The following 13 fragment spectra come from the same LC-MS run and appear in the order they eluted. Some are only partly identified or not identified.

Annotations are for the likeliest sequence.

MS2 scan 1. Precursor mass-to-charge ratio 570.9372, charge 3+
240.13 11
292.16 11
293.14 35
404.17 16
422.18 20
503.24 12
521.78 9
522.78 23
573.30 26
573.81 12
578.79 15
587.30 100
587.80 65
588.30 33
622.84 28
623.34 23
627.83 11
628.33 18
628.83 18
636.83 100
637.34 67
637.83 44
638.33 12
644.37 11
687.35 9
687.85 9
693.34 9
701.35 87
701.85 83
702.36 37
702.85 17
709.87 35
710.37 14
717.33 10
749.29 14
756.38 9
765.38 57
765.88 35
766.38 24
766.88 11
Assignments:
mz,ion
240.13,b2-NH3
292.16,y2-H2O
293.14,b5²⁺ or y2-NH3
422.18,y3-NH3
522.78,b9²⁺
587.30,b10²⁺
627.83,b11-H2O²⁺
636.83,b11²⁺
701.35,b12²⁺
756.38,b13-H2O²⁺
765.38,b13²⁺
Suggested sequence: KQAKEEAQMEVEQY
Chance of being right: 0.90
Monoisotopic mass: 1709.7931 Da; Precursor error: -1.9 ppm; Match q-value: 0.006; Protein: V-type proton ATPase subunit G 2 (ATP6V1G2, O95670); Protein's organism: Homo sapiens

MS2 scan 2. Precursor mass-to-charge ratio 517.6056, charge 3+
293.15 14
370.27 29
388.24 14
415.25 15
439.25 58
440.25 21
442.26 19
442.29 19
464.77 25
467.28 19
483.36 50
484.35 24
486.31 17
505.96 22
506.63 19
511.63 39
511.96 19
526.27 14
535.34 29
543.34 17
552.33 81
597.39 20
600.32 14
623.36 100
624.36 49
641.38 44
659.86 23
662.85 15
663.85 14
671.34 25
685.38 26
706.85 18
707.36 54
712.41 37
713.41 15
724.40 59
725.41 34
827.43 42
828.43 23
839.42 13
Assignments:
mz,ion
293.15,y2-H2O
370.27,b4
439.25,y3
440.25,y3 M+1
464.77,b9²⁺
483.36,b5
511.63,parent-H2O³⁺
552.33,y4
597.39,b6
623.36,y5
624.36,y5 M+1
685.38,b13²⁺
707.36,y6-NH3
724.40,y6
725.41,y6 M+1
827.43,b8
828.43,b8 M+1
839.42,y7
Suggested sequence: AGKILNDDTALKEY
Chance of being right: 0.99
Monoisotopic mass: 1549.7988 Da; Precursor error: -2.5 ppm; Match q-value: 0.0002; Protein: UV excision repair protein RAD23 homolog B (RAD23B, P54727); Protein's organism: Homo sapiens

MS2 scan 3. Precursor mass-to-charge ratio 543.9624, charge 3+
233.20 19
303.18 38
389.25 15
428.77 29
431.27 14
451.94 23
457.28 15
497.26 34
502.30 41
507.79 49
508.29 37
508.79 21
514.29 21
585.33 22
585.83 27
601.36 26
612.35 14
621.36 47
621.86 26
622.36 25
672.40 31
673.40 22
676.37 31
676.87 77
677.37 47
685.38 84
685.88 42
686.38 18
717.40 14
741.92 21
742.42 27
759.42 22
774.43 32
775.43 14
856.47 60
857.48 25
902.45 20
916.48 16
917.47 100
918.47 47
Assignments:
mz,ion
233.20,a2
303.18,y2
389.25,b3
428.77,y8²⁺
431.27,y3
457.28,y13³⁺
502.30,y4
514.29,b5-NH3
585.83,y11²⁺
601.36,y5
612.35,y12-H2O²⁺
621.36,y12²⁺
672.40,y6
685.38,y13²⁺
741.92,y14²⁺
759.42,y7
774.43,b7
775.43,b7 M+1
856.47,y8
857.48,y8 M+1
Suggested sequence: FLQAAKDPSAVAKHF
Chance of being right: 0.99
Monoisotopic mass: 1628.8675 Da; Precursor error: -1.3 ppm; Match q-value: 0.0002; Protein: Glucose-6-phosphate isomerase (GPI, P06744); Protein's organism: Homo sapiens

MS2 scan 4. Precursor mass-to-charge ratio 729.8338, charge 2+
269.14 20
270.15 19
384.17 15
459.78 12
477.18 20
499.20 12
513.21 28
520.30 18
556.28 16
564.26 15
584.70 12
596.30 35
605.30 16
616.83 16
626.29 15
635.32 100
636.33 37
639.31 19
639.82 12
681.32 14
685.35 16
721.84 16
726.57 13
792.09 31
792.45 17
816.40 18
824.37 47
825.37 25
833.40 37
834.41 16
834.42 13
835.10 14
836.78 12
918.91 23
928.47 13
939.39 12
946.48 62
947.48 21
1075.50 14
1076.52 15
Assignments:
mz,ion
269.14,y2
384.17,y3
513.21,y4
520.30,b4
626.29,y5
635.32,b5
636.33,b5 M+1
639.31,b11²⁺
816.40,b7-NH3
824.37,y7
825.37,y7 M+1
833.40,b7
834.41,b7 M+1
928.47,b8-H2O
939.39,y8
946.48,b8
947.48,b8 M+1
1075.50,b9
Suggested sequence: VEKYDPTIEDSY
Chance of being right: 0.99
Monoisotopic mass: 1457.6562 Da; Precursor error: -2.2 ppm; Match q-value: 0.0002

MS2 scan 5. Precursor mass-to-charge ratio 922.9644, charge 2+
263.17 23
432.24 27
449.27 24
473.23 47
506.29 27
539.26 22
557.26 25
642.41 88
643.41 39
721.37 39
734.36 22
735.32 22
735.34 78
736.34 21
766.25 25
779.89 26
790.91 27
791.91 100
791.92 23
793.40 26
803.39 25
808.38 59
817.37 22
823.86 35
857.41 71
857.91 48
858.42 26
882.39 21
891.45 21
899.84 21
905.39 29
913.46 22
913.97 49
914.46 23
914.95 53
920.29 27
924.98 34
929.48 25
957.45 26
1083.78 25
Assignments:
mz,ion
263.17,b2
449.27,b4
506.29,b5
642.41,y6
643.41,y6 M+1
735.34,b7
736.34,b7 M+1
791.91,y16²⁺
857.41,b17²⁺
913.97,parent-H2O²⁺
Suggested sequence: YVVSGNDPANGEPSRAVL
Chance of being right: 0.90
Monoisotopic mass: 1843.9064 Da; Precursor error: +4.2 ppm; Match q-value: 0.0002; Protein: Microtubule-associated protein 1A (MAP1A, P78559); Protein's organism: Homo sapiens

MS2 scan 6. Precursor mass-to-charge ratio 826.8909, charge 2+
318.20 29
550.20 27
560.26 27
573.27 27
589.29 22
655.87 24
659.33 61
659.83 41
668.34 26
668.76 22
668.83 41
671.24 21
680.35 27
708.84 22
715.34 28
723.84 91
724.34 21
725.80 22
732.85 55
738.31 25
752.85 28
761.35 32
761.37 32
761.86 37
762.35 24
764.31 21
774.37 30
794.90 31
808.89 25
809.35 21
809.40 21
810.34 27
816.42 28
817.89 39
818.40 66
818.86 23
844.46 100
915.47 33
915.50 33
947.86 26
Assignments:
mz,ion
318.20,y3
573.27,y6-H2O
732.85,b14²⁺
738.31,y7
761.35,b15²⁺
809.35,y8
817.89,parent-H2O²⁺
844.46,b8
915.47,b9
Suggested sequence: GESTVRTIAM(+15.99)DGTEGL
Chance of being right: 0.90
Monoisotopic mass: 1651.7723 Da; Precursor error: -3.1 ppm; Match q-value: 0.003; Protein: ATP synthase F(1) complex subunit beta, mitochondrial (ATP5F1B, P06576); Protein's organism: Homo sapiens

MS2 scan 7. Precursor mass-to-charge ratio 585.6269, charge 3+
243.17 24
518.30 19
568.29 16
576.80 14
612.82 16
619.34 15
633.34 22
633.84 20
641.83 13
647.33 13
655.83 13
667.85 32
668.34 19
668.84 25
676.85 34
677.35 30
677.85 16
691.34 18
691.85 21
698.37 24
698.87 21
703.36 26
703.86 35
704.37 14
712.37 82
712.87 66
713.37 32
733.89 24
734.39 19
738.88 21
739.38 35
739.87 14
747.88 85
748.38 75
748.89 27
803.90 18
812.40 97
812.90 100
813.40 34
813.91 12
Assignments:
mz,ion
243.17,y2-H2O
518.30,b4
576.80,b10²⁺
619.34,y12²⁺
633.34,b11²⁺
667.85,b12-H2O²⁺ or y13-H2O²⁺
676.85,y13²⁺ or b12²⁺
703.36,b13-H2O²⁺
712.37,b13²⁺
738.88,b14-H2O²⁺
747.88,b14²⁺
812.40,b15²⁺
Suggested sequence: RVFDKDGNGYISAAEL
Chance of being right: 0.90
Monoisotopic mass: 1753.8635 Da; Precursor error: -2.6 ppm; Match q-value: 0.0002; Protein: Calmodulin-1 (CALM1, P0DP23); Protein's organism: Homo sapiens

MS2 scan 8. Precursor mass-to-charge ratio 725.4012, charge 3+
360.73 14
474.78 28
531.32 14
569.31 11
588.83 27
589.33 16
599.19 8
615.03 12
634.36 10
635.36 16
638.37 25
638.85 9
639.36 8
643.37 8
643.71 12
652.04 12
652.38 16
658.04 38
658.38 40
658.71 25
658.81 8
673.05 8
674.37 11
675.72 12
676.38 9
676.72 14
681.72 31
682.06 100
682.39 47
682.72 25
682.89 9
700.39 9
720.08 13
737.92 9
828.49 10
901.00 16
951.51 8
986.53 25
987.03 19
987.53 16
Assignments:
mz,ion
360.73,b6²⁺
474.78,b8²⁺
531.32,b9²⁺ or y15³⁺
588.83,b10²⁺
638.37,b11²⁺
658.38,b18³⁺
682.06,b19³⁺
700.39,y7
737.92,b13²⁺
828.49,y8
951.51,b17²⁺
986.53,b18²⁺
Suggested sequence: ARQQVHVELDVAKPDLTAAL
Chance of being right: 0.90
Monoisotopic mass: 2173.1855 Da; Precursor error: -1.7 ppm; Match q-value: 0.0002; Protein: Glial fibrillary acidic protein (GFAP, P14136); Protein's organism: Homo sapiens

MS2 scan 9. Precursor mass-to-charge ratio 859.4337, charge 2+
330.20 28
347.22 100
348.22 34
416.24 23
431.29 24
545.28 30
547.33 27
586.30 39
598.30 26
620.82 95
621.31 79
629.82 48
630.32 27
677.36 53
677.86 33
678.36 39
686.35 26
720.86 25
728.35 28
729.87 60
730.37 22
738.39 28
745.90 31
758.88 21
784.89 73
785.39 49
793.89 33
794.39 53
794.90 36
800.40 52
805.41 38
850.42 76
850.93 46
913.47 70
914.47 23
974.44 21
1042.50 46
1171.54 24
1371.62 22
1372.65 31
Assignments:
mz,ion
330.20,a3 or y3-NH3
347.22,y3
547.33,y5
586.30,b10²⁺
629.82,b11²⁺
686.35,b12²⁺
720.86,b13-H2O²⁺
729.87,b13²⁺
793.89,b14²⁺
800.40,b7
805.41,y7
850.42,parent-H2O²⁺
913.47,b8
914.47,b8 M+1
1042.50,b9
1171.54,b10
1371.62,b12
Suggested sequence: VEEARSQLEESISQL
Chance of being right: 0.99
Monoisotopic mass: 1716.8530 Da; Precursor error: -0.1 ppm; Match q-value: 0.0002; Protein: MICOS complex subunit MIC26 (APOO, Q9BUR5); Protein's organism: Homo sapiens

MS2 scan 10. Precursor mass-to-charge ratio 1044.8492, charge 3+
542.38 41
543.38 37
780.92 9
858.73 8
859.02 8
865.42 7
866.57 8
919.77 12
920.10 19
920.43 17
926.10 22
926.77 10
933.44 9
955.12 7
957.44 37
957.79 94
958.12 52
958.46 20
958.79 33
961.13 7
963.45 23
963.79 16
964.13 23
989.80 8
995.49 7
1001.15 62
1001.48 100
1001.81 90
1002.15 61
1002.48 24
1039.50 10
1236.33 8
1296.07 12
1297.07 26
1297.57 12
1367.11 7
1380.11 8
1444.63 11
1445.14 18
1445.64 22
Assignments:
mz,ion
542.38,y5
780.92,y14²⁺
926.10,b26³⁺
963.79,b27³⁺
1001.48,b28³⁺
1296.07,b24²⁺
1367.11,y25²⁺
1445.14,b27²⁺
Suggested sequence: TTVVADTGDFHAIDEYKPQDATTNPSLIL
Chance of being right: 0.60

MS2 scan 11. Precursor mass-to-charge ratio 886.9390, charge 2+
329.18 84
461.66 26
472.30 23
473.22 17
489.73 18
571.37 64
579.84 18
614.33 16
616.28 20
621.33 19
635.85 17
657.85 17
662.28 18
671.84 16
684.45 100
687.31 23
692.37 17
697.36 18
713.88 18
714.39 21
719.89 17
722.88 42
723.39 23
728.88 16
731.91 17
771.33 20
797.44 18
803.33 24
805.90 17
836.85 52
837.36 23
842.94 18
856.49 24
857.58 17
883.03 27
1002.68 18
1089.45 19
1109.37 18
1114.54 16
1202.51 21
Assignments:
mz,ion
329.18,y2
472.30,b4
571.37,b5
616.28,y5
684.45,b6
687.31,y6
722.88,b14²⁺
723.39,b7-H2O
836.85,y15²⁺
1089.45,y10
1202.51,y11
Suggested sequence: TEKIVIGMDVAASEFY
Chance of being right: 0.99
Monoisotopic mass: 1771.8702 Da; Precursor error: -3.8 ppm; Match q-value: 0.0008; Protein: Gamma-enolase (ENO2, P09104); Protein's organism: Homo sapiens

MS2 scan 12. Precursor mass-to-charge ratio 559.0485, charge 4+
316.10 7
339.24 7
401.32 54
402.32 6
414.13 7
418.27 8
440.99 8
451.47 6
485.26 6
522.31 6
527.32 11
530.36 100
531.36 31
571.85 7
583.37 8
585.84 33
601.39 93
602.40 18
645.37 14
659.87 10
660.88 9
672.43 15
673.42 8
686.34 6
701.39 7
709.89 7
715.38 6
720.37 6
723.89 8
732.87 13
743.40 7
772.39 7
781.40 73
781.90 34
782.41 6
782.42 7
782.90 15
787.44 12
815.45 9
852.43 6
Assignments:
mz,ion
401.32,y3
402.32,y3 M+1
527.32,b9-H2O²⁺
530.36,y4
531.36,y4 M+1
583.37,y5-H2O
585.84,b10²⁺
601.39,y5
602.40,y5 M+1
672.43,y6
701.39,b6
723.89,b12²⁺
772.39,b13-H2O²⁺
781.40,b13²⁺
787.44,y7
852.43,b15²⁺
Suggested sequence: KVTQDELKEVFEDAAEIRL
Chance of being right: 0.99
Monoisotopic mass: 2232.1638 Da; Precursor error: +0.5 ppm; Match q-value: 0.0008; Protein: Nucleolin (NCL, P19338); Protein's organism: Homo sapiens

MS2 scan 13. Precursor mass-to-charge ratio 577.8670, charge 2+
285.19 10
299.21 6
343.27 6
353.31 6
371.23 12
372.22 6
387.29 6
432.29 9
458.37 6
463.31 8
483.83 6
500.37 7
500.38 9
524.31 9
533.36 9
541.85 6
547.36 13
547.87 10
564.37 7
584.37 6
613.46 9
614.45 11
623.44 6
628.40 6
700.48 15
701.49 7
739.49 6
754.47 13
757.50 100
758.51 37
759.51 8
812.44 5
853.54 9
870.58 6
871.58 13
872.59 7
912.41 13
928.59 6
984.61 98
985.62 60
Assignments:
mz,ion
285.19,b4
387.29,y3
483.83,y10-H2O²⁺
500.38,y4
524.31,b7-H2O
533.36,y11-H2O²⁺
613.46,y5
700.48,y6
701.49,y6 M+1
739.49,y7-H2O
757.50,y7
758.51,y7 M+1
853.54,y8-NH3
870.58,y8
984.61,y10
985.62,y10 M+1
Suggested sequence: AVGGLGSIIRVL
Chance of being right: 0.99
Monoisotopic mass: 1153.7183 Da; Precursor error: +1.0 ppm; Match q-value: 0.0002; Protein: Actin-related protein 2/3 complex subunit 5-like protein (ARPC5L, Q9BPX5); Protein's organism: Homo sapiens

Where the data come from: Organism of origin: Homo sapiens. Sample conditions: material: neural retina; clinical group: healthy (no visual impairment). The enzyme used for digestion was chymotrypsin. The peptides were measured on timsTOF Pro 2. MS2 resolution: low (0.5 m/z tolerance).